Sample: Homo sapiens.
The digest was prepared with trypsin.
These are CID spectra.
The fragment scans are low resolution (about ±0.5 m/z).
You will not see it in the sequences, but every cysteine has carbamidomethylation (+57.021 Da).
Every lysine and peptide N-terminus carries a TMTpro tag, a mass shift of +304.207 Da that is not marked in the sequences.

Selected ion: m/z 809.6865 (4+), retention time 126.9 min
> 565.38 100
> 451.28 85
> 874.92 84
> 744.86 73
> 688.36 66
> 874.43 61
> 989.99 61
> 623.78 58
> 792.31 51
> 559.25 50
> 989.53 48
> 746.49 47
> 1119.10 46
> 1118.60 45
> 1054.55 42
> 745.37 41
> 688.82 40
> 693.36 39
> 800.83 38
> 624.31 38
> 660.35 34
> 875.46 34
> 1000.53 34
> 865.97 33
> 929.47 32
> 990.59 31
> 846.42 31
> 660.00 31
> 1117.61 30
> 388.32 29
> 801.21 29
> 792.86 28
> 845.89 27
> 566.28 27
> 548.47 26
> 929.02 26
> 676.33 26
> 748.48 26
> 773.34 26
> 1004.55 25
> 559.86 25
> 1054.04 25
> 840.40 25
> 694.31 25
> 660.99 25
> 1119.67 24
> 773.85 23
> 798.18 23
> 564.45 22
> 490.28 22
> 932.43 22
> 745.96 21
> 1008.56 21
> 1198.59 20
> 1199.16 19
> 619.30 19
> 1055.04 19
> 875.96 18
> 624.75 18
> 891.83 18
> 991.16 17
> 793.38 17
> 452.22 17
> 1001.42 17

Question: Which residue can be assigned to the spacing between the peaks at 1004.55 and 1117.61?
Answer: The residue mass of leucine or isoleucine (L/I) is 113.08, which matches the gap of 113.06.

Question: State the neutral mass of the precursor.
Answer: 3234.717 Da; that is (m/z − 1.00728) times 4.

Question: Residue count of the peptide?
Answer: 19 residues.

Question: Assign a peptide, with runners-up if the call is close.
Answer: VQTLEELEELGKEECFQNK
Certainty: 0.99
Not ruled out: -

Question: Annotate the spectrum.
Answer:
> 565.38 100 y2
> 451.28 85 y1
> 874.92 84 y9(2+)
> 744.86 73 b10(2+) or y13(3+)
> 688.36 66 b9(2+)
> 874.43 61 ?
> 989.99 61 b12(2+)
> 623.78 58 ?
> 792.31 51 ?
> 559.25 50 ?
> 989.53 48 ?
> 746.49 47 b4
> 1119.10 46 b14(2+)
> 1118.60 45 ?
> 1054.55 42 b13(2+)
> 745.37 41 ?
> 688.82 40 ?
> 693.36 39 y3
> 800.83 38 ?
> 624.31 38 ?
> 660.35 34 ?
> 875.46 34 ?
> 1000.53 34 y5
> 865.97 33 ?
> 929.47 32 ?
> 990.59 31 ?
> 846.42 31 ?
> 660.00 31 ?
> 1117.61 30 b7
> 388.32 29 ?
> 801.21 29 ?
> 792.86 28 ?
> 845.89 27 ?
> 566.28 27 y2 iso1
> 548.47 26 ?
> 929.02 26 ?
> 676.33 26 y3-17
> 748.48 26 ?
> 773.34 26 b11(2+)
> 1004.55 25 b6
> 559.86 25 ?
> 1054.04 25 ?
> 840.40 25 y4
> 694.31 25 ?
> 660.99 25 ?
> 1119.67 24 ?
> 773.85 23 ?
> 798.18 23 ?
> 564.45 22 ?
> 490.28 22 ?
> 932.43 22 ?
> 745.96 21 ?
> 1008.56 21 ?
> 1198.59 20 b15(2+)
> 1199.16 19 ?
> 619.30 19 ?
> 1055.04 19 ?
> 875.96 18 ?
> 624.75 18 ?
> 891.83 18 ?
> 991.16 17 ?
> 793.38 17 ?
> 452.22 17 y1 iso1
> 1001.42 17 y5 iso1

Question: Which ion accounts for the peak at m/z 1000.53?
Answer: The ion at m/z 1000.53 is y5, corresponding to the last 5 residues (CFQNK), charge 1+.

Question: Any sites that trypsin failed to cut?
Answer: Missed cleavage count: 1; located after K12.

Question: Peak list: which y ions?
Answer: y1, y2, y3, y4, y5 and y9.

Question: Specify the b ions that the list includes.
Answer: b4, b6, b7, b9, b11, b12, b13, b14 and b15.